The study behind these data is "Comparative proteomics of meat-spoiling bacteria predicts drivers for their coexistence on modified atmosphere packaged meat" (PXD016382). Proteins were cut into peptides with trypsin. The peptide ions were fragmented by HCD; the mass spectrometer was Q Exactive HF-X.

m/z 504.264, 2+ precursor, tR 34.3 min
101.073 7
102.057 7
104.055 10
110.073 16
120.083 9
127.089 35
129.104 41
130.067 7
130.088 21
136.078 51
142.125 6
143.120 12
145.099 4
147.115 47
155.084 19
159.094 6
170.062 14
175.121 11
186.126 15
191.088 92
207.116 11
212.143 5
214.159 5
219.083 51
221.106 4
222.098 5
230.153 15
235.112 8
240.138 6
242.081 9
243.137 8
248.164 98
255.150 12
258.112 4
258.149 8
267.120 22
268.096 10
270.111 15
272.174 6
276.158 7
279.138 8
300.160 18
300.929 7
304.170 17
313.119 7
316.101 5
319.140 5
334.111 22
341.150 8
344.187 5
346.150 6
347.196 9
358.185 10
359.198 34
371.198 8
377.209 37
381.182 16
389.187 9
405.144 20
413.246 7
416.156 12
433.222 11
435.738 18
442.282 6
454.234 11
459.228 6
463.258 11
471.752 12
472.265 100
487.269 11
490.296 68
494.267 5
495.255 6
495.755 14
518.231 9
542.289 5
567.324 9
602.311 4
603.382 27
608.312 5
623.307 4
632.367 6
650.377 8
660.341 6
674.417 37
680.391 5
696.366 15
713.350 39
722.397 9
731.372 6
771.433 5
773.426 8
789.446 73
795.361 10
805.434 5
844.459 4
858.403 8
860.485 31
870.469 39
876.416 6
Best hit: M(ox)ADAIIETK
P(correct): 99%
Elemental formula: C42H74N10O16S
Monoisotopic mass: 1006.5005 Da
Matched intensity: 58%
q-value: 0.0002
Source protein: Small ribosomal subunit protein uS2 (rpsB, A0A1D2K665)
Residues: 217-225
Species: Brochothrix thermosphacta
Peak assignments:
imm. E: 102.057
imm. M: 104.055
y1-H2O: 129.104
y1-NH3: 130.088
y1: 147.115
b2-CH4SO: 155.084
a2: 191.088
b2: 219.083
y2-H2O: 230.153
internal-IE: 243.137
y2: 248.164
internal-ADA: 258.112
b3-CH4SO: 270.111
internal-DAI: 300.160
b3-H2O: 316.101
b3: 334.111
b4-CH4SO: 341.150
internal-IET: 344.187
y3-H2O: 359.198
internal-ADAI: 371.198
y3: 377.209
internal-DAII: 413.246
b5-CH4SO: 454.234
parent-CH4SO++: 472.265
y4: 490.296
parent-H2O++: 495.255
parent-NH3++: 495.755
b5: 518.231
b6-CH4SO: 567.324
y5: 603.382
y6: 674.417
b7-CH4SO: 696.366
y7-H2O: 771.433
y7: 789.446
y8: 860.485